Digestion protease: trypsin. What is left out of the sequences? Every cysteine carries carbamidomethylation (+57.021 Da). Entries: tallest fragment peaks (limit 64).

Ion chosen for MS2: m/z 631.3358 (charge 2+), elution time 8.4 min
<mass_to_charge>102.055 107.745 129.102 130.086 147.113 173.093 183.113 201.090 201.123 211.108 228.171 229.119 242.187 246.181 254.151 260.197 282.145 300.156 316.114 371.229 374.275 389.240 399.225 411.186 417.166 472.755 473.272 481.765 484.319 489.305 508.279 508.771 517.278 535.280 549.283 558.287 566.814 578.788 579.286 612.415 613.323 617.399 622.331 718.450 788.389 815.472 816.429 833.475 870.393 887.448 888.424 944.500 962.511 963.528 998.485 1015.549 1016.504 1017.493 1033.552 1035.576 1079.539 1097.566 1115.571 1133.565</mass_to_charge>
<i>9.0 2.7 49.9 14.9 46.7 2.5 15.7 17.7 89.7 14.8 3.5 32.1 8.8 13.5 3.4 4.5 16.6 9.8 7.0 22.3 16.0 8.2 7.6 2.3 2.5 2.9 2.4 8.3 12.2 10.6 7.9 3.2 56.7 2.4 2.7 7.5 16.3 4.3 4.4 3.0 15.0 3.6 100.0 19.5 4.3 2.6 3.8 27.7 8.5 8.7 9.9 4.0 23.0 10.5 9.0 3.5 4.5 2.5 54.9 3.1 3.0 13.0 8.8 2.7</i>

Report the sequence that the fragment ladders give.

Precursor m/z 631.3358, charge 2+, neutral mass 1260.657 Da.

Series: y; read from: C-terminus; start: water plus a proton (19.018):
y1 147.113: +128.095 = K
y2 246.181: +99.068 = V
y3 374.275: +128.094 = K
y4 489.305: +115.030 = D
y5 617.399: +128.094 = K
y6 718.450: +101.051 = T
y7 833.475: +115.025 = D
y8 962.511: +129.036 = E
y9 1033.552: +71.041 = A
Whole peptide (MH+) minus the last y ion: 228.11 = a gap that may be D + L/I, or E + V, or M + P (this step gives no order)

The b series goes from the N-terminus, and its starting value is a proton (1.007):
b2 229.119: +228.112 = a gap that may be D + L/I, or E + V, or M + P (this step gives no order)
b3 300.156: +71.037 = A
b? 1016.504: +716.348 = unidentified residues
b? 1115.571: +99.067 = V
Delta (MH+ - H2O - last b): 128.08 = K

Putting the steps together: [228.112 Da]AEDTKDKVK. This is not a full sequence.

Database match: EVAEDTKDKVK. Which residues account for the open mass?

EV weighs 228.111, for the gap of 228.112.
Whole peptide: calculated 1260.656 Da, measured 1260.657.

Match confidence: 99%
Matched peaks:
* 147.11 = y1
* 246.18 = y2
* 374.28 = y3
* 489.31 = y4
* 617.40 = y5
* 718.45 = y6
* 833.48 = y7
* 962.51 = y8
* 481.77 = y8++
* 1033.55 = y9
* 517.28 = y9++
* 566.81 = y10++
* 229.12 = b2
* 300.16 = b3
* 1016.50 = b9
* 1115.57 = b10
* 558.29 = b10++
* 129.10 = y1-H2O
* 130.09 = y1-NH3
* 228.17 = y2-H2O
* 815.47 = y7-H2O
* 944.50 = y8-H2O
* 472.76 = y8-H2O++
* 1015.55 = y9-H2O
* 508.28 = y9-H2O++
* 508.77 = y9-NH3++
* 211.11 = b2-H2O
* 282.15 = b3-H2O
* 411.19 = b4-H2O
* 870.39 = b8-H2O
* 998.49 = b9-H2O
* 1097.57 = b10-H2O
* 549.28 = b10-H2O++
* 102.06 = a1
* 201.12 = a2
* 622.33 = p-H2O++
* 316.11 = internal-AED
* 417.17 = internal-AEDT
* 473.27 = internal-TKDK